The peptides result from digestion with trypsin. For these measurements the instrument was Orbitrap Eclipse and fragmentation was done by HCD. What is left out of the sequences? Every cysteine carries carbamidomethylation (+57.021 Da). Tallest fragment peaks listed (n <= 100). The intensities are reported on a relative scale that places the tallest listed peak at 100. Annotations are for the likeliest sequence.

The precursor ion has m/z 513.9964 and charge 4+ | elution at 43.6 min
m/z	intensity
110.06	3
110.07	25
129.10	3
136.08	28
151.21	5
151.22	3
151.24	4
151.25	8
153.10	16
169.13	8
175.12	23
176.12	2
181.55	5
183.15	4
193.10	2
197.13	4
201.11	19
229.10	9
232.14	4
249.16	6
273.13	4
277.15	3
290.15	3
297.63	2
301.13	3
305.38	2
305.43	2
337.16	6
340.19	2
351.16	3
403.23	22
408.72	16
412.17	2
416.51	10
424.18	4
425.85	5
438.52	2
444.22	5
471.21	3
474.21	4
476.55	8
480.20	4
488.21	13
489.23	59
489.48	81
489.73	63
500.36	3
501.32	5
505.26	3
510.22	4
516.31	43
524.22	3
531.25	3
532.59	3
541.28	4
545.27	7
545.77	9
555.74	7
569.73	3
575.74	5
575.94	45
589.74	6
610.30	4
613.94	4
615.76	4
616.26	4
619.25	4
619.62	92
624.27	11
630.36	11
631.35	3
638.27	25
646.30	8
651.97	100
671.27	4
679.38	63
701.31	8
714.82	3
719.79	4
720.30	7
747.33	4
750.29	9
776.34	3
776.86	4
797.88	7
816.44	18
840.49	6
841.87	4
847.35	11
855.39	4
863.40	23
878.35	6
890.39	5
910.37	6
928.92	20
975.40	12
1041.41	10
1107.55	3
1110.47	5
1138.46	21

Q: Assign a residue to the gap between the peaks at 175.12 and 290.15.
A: Gap: 115.03 | Match: aspartate (D) | Residue mass: 115.03

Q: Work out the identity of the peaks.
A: 110.07 immonium H, 136.08 immonium Y, 169.13 a2, 175.12 y1, 197.13 b2, 201.11 int PM-CO, 229.10 int PM, 249.16 int YL-CO, 277.15 int YL, 290.15 y2, 301.13 int YH, 340.19 y5^2, 403.23 y3, 408.72 y6^2, 489.23 y15^4, 489.48 y15^4 M+1, 489.73 y15^4 M+2, 516.31 y4, 545.27 y8-H2O^2, 545.77 y8-NH3^2, 575.94 y13^3, 619.62 y14^3, 651.97 y15^3, 679.38 y5, 797.88 y12^2, 816.44 y6, 863.40 y13^2, 928.92 y14^2, 1107.55 y8

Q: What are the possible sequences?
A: VPMMSREDQYHYLLDR
Match confidence: 99%